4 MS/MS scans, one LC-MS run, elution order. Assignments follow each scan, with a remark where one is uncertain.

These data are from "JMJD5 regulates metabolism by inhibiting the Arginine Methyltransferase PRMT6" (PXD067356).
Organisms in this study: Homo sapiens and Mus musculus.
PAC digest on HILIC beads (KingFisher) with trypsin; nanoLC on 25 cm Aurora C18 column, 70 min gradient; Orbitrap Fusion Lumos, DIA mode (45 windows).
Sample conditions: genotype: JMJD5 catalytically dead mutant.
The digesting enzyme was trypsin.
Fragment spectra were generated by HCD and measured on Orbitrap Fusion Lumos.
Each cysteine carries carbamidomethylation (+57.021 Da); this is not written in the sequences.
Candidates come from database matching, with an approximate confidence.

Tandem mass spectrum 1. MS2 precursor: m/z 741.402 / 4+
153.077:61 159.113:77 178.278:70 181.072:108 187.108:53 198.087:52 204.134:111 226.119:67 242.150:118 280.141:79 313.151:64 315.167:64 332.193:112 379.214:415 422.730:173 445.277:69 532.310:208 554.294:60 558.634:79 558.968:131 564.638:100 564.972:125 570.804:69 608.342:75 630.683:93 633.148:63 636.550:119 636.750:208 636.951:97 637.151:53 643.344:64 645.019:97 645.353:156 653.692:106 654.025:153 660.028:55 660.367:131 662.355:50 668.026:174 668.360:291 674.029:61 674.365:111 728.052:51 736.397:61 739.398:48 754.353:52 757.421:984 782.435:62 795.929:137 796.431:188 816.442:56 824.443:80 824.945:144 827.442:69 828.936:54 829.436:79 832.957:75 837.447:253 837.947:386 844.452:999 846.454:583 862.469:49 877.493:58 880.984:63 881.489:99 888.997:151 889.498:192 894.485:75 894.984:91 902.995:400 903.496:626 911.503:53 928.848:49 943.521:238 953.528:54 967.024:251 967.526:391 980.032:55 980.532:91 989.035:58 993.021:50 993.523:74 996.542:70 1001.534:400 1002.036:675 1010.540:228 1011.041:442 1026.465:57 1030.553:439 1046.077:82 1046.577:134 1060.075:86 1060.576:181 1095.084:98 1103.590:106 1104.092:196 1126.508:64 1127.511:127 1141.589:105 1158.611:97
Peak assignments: 153.077 = a1; 181.072 = b1; 187.108 = y2-17; 204.134 = y2; 226.119 = internal PQ; 242.150 = internal LQ; 280.141 = b2; 313.151 = internal SPQ; 315.167 = y3-17; 332.193 = y3; 379.214 = y7^2+; 422.730 = y8^2+; 445.277 = y4; 532.310 = y5; 554.294 = internal PQSLQ; 564.638 = b15^3+; 564.972 = b15^3+ isotope; 570.804 = y11-18^2+; 643.344 = y6-17; 645.019 = b17^3+; 645.353 = b17^3+ isotope; 660.367 = y6; 674.029 = b18^3+; 674.365 = b18^3+ isotope; 754.353 = b6; 757.421 = y7; 795.929 = b14^2+; 796.431 = b14^2+ isotope; 837.447 = b15-18^2+; 837.947 = b15-17^2+; 844.452 = y8; 846.454 = b15^2+; 894.485 = b16-17^2+; 894.984 = b16-17^2+ isotope; 902.995 = b16^2+; 903.496 = b16^2+ isotope; 943.521 = y9; 967.024 = b17^2+; 967.526 = b17^2+ isotope; 1001.534 = b18-18^2+; 1002.036 = b18-17^2+; 1010.540 = b18^2+; 1011.041 = b18^2+ isotope; 1030.553 = y10; 1060.075 = b19^2+; 1060.576 = b19^2+ isotope; 1095.084 = b20-17^2+; 1103.590 = b20^2+; 1104.092 = b20^2+ isotope; 1141.589 = y11-17; 1158.611 = y11
Possible identities:
#1 (carb)-HVYVPDRRSVPAGLTLQSVSPQSLQGK, probable, 90%
Elemental formula: C129H212N40O40
Cleavages seen: 15 of 26
Protein match: Pleckstrin homology domain-containing family A member 5 (PLEKHA5, Q9HAU0)
Protein positions: 588-614
Neutral mass: 2961.579 Da
Residues whose order the peaks leave open: Y3-D6, R7-L14, G26-K27

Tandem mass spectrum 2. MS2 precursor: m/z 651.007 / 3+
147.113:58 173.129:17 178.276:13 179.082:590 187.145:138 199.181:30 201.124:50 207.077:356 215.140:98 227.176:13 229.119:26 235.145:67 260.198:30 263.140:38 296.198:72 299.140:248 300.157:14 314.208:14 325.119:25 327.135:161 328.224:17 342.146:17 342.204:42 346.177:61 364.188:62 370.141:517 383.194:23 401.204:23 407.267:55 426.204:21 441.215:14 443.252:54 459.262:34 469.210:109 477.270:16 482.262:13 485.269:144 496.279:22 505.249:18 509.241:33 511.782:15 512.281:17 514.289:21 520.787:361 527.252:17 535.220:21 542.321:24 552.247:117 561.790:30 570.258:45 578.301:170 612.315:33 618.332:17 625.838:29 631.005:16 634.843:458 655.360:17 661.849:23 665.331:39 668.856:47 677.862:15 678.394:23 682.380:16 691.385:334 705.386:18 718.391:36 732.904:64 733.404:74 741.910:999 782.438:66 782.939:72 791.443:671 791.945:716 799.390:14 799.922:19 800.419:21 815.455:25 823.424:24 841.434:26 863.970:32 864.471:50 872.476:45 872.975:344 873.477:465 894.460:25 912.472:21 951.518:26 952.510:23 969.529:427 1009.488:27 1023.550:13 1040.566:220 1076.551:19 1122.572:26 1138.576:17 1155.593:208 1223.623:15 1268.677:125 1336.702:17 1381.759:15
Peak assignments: 147.113 = y1; 173.129 = internal VT-28; 179.082 = a1; 187.145 = internal TI-28; 199.181 = internal II-28; 201.124 = internal VT; 207.077 = b1; 215.140 = internal TI; 227.176 = internal II; 229.119 = internal ID; 235.145 = internal YV-28; 260.198 = y2; 263.140 = internal YV; 296.198 = internal VTI-18; 300.157 = internal IDA; 314.208 = internal VTI; 328.224 = internal TII; 342.146 = a2; 342.204 = internal IID; 346.177 = internal YVT-18; 364.188 = internal YVT; 370.141 = b2; 407.267 = y3; 441.215 = a3; 443.252 = internal TIID; 469.210 = b3; 477.270 = internal YVTI; 485.269 = y8^2+; 511.782 = y9-18^2+; 512.281 = y9-18^2+ isotope; 520.787 = y9^2+; 552.247 = b4-18; 570.258 = b4; 578.301 = y10^2+; 625.838 = y11-18^2+; 634.843 = y11^2+; 665.331 = b5-18; 678.394 = y5; 682.380 = y12-18^2+; 691.385 = y12^2+; 732.904 = y13-18^2+; 733.404 = y13-18^2+ isotope; 741.910 = y13^2+; 782.438 = y14-18^2+; 782.939 = y14-18^2+ isotope; 791.443 = y14^2+; 791.945 = y14^2+ isotope; 815.455 = y6; 863.970 = y15-18^2+; 864.471 = y15-18^2+ isotope; 872.476 = y7; 872.975 = y15^2+; 873.477 = y15^2+ isotope; 951.518 = y8-18; 952.510 = y8-17; 969.529 = y8; 1023.550 = y9-17; 1040.566 = y9; 1138.576 = y10-17; 1155.593 = y10; 1268.677 = y11; 1381.759 = y12
Possible identities:
#1 (carb)-YYVTIIDAPGHRDFIK, probable, 90%
Elemental formula: C91H135N23O25
Cleavages seen: 14 of 15
Neutral mass: 1949.999 Da
Residues whose order the peaks leave open: R12-D13

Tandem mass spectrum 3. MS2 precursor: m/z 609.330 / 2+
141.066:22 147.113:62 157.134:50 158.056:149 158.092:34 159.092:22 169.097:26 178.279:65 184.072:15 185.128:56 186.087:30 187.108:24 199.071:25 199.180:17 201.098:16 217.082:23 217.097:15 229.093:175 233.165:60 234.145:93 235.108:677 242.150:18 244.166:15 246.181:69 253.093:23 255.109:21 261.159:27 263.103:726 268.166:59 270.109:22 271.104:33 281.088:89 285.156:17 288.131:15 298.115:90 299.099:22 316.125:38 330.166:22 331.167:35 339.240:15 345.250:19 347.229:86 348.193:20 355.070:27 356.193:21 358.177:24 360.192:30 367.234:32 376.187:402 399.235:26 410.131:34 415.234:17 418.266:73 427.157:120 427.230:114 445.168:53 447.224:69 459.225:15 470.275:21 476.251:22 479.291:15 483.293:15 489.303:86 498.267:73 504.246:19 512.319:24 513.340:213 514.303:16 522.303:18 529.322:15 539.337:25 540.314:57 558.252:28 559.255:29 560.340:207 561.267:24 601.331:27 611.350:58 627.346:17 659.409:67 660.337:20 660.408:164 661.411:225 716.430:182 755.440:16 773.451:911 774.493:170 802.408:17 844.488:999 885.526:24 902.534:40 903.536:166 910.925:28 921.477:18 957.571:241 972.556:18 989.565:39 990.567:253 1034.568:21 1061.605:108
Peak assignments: 147.113 = y1; 158.056 = b1; 201.098 = a2; 229.093 = b2; 246.181 = y2; 288.131 = a3; 298.115 = b3-18; 299.099 = b3-17; 316.125 = b3; 345.250 = y3; 427.157 = b4-18; 445.168 = b4; 513.340 = y5; 558.252 = b5; 660.408 = y6; 902.534 = y8; 989.565 = y9
Possible identities:
#1 (carb)-NASELFPAVVK, uncertain, 40%
Neutral mass: 1216.645 Da

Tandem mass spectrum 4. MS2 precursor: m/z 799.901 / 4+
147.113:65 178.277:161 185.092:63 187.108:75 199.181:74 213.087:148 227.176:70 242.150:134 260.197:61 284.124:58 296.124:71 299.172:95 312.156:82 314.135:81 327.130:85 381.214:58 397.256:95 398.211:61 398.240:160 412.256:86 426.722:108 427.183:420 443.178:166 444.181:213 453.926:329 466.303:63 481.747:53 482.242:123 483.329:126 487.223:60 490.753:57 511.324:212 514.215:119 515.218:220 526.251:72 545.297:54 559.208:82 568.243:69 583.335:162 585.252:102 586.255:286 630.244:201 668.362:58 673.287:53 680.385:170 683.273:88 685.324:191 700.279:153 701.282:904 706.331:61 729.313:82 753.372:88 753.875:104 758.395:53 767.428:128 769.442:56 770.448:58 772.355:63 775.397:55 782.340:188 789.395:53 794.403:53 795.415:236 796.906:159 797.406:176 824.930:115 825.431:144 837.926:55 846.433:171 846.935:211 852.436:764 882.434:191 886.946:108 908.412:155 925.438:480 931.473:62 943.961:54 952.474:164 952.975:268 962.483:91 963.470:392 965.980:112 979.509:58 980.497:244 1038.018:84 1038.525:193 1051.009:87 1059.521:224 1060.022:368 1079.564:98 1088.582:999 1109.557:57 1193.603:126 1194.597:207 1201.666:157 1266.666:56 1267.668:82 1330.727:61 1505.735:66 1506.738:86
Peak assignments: 147.113 = y1; 260.197 = y2; 312.156 = internal DVP; 327.130 = b3; 397.256 = y3; 398.211 = y6^2+; 426.722 = y7^2+; 427.183 = internal DVPD; 481.747 = y8-18^2+; 482.242 = y8-17^2+; 490.753 = y8^2+; 526.251 = internal PDVDV; 583.335 = y4; 668.362 = internal PKVDID; 753.372 = y13^2+; 753.875 = y13^2+ isotope; 795.415 = y6; 796.906 = b14^2+; 797.406 = b14^2+ isotope; 837.926 = b15-17^2+; 846.433 = b15^2+; 846.935 = b15^2+ isotope; 852.436 = y7; 908.412 = b8-17; 925.438 = b8; 943.961 = b17-17^2+; 952.474 = b17^2+; 952.975 = b17^2+ isotope; 962.483 = y8-18; 963.470 = y8-17; 980.497 = y8; 1051.009 = b19-17^2+; 1059.521 = b19^2+; 1060.022 = b19^2+ isotope; 1079.564 = y9; 1194.597 = y10; 1505.735 = y13; 1506.738 = y13 isotope
Possible identities:
#1 (carb)-GPEVDIRDPKVDIDVPDVDVQGPDWHLK, favoured, 70%
Neutral mass: 3195.575 Da